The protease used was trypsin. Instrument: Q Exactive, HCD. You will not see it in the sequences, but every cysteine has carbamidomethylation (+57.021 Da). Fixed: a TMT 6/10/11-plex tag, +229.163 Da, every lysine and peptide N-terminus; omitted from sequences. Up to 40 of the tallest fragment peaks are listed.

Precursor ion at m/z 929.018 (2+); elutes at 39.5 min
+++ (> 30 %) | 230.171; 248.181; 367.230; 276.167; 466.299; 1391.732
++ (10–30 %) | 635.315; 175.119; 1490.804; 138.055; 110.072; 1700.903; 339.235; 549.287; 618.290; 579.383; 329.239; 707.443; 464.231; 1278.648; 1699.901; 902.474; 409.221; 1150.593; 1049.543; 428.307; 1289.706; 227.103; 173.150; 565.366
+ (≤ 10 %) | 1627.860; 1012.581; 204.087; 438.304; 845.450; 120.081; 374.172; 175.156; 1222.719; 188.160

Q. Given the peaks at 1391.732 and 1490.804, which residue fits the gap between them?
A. That is a gap of 99.072, so it matches valine (V) (residue mass 99.068).

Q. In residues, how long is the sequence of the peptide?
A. 14 residues.

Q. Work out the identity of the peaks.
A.
y1 +R 175.12
y3 +FS 409.22
y5 +PE 635.32
y7 +PI 845.45
y8 +G 902.47
y9 +F 1049.54
y10 +T 1150.59
y11 +Q 1278.65
y12 +L 1391.73
y13 +V 1490.80
b1 +H 367.23
b2 +V 466.30
b3 +L 579.38
b4 +Q 707.44
b7 +TFG 1012.58
b9 +PI 1222.72
y5-NH3 618.29
a1 339.24
a2 438.30
internal-PE 227.10
internal-PEF 374.17
imm(H) 110.07
imm(F) 120.08
cleaved tag 230.17

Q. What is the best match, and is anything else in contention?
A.
1. HVLQTFGPIPEFSR (0.99)